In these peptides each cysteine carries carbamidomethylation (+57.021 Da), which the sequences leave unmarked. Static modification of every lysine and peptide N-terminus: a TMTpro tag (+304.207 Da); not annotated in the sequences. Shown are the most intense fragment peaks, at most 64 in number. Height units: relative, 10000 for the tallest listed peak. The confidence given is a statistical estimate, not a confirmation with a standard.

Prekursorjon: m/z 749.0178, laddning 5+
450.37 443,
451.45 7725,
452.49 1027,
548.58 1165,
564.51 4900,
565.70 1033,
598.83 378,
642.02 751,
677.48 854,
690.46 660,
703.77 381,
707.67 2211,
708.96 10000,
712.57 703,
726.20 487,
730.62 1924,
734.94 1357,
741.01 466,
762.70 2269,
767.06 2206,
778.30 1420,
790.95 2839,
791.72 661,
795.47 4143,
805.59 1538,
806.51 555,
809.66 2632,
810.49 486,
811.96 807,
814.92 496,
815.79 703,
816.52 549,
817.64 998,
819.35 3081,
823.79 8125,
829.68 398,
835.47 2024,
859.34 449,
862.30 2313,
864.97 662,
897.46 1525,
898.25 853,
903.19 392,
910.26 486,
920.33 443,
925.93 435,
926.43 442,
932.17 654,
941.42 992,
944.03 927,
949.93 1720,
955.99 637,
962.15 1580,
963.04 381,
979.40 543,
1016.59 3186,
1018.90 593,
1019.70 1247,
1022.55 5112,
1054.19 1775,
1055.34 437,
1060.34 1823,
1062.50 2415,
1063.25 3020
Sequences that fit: {"LLIPERDPLEEIAENSPQTAANSAAELLK": "90%"}
Modified residues: only the fixed ones; Molecular formula: C152[13C]14H276N38[15N]4O54; Calculated monoisotopic mass: 3740.0493 Da; Precursor mass error: +0.9 ppm; Cleavages seen: 8 of 28; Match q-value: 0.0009; Protein: Tensin-3 (Tns3, Q5SSZ5); Organism: Mus musculus; Precursor neutral mass: 3740.053 Da; Residues the ladder does not order: L1-E11, N15-S16, P17-E26
Peak identities:
m/z 451.45: y1
m/z 452.49: y1 M+1
m/z 564.51: y2
m/z 565.70: y2 M+1
m/z 677.48: y3
m/z 805.59: b11^2
m/z 809.66: y13^2
m/z 862.30: b12^2
m/z 897.46: b13^2
m/z 910.26: y15^2
m/z 962.15: b14^2
m/z 1062.50: b16^2

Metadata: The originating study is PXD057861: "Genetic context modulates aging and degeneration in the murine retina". Source organism: Mus musculus. The sample: material: retina; mixed conditions: nine mouse strains at 4, 12 and 18 months, both sexes, plus pooled carrier channel. Proteolytic enzyme: trypsin. Acquired on Orbitrap Eclipse with CID. Low-resolution MS/MS; allow 0.5 m/z on fragment masses.